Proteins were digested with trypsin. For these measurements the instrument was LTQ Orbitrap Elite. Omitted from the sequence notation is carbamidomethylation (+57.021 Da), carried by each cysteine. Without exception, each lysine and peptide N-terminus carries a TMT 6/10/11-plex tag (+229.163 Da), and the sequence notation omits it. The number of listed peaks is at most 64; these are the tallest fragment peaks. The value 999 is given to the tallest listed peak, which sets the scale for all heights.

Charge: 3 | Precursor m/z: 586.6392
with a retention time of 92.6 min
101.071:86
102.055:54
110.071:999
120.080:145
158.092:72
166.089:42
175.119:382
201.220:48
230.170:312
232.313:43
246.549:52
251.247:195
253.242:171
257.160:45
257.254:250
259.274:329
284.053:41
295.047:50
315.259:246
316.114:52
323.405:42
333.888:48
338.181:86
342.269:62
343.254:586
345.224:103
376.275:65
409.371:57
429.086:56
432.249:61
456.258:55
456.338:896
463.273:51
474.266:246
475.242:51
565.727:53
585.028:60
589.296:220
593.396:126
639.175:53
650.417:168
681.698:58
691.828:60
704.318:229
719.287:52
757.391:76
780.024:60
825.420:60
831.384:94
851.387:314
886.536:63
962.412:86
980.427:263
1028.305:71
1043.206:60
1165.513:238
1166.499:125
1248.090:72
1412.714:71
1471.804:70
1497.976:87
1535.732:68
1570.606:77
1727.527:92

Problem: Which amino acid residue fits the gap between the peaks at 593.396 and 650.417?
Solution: Here the gap is 57.021, a match for glycine (G) with its residue mass of 57.021.

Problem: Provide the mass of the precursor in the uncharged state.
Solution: M = (m/z − 1.00728) × 3 = 1756.896 Da.

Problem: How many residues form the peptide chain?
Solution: A total of 13 residues.

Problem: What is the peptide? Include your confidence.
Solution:
1. IIHGQEFDDEAVR 99%

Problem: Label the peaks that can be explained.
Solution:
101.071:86 imm. Q
102.055:54 imm. E
110.071:999 imm. H
120.080:145 imm. F
158.092:72 y1-NH3
166.089:42 ?
175.119:382 y1
201.220:48 ?
230.170:312 whole tag
232.313:43 ?
246.549:52 ?
251.247:195 ?
253.242:171 ?
257.160:45 y2-NH3
257.254:250 ?
259.274:329 ?
284.053:41 ?
295.047:50 ?
315.259:246 a1
316.114:52 int. DEA
323.405:42 ?
333.888:48 ?
338.181:86 ?
342.269:62 ?
343.254:586 b1
345.224:103 y3
376.275:65 ?
409.371:57 ?
429.086:56 ?
432.249:61 ?
456.258:55 y4-H2O
456.338:896 b2
463.273:51 ?
474.266:246 y4
475.242:51 ?
565.727:53 ?
585.028:60 ?
589.296:220 y5
593.396:126 b3
639.175:53 ?
650.417:168 b4
681.698:58 ?
691.828:60 ?
704.318:229 y6
719.287:52 ?
757.391:76 ?
780.024:60 ?
825.420:60 ?
831.384:94 ?
851.387:314 y7
886.536:63 ?
962.412:86 y8-H2O
980.427:263 y8
1028.305:71 ?
1043.206:60 ?
1165.513:238 y10
1166.499:125 ?
1248.090:72 ?
1412.714:71 ?
1471.804:70 ?
1497.976:87 ?
1535.732:68 ?
1570.606:77 ?
1727.527:92 ?

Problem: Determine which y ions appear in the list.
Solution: y1, y3, y4, y5, y6, y7, y8 and y10.

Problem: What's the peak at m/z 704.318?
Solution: m/z 704.318 is assigned as y6, that is, the last 6 residues (DDEAVR), charge 1+.

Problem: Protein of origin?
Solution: Guanine nucleotide-binding protein subunit alpha-12 (MGAL_10B068275, A0A8B6F720), residues 60 to 72.

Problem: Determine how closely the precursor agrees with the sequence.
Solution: By calculation the m/z is 586.6388, which means an error of +0.6 ppm.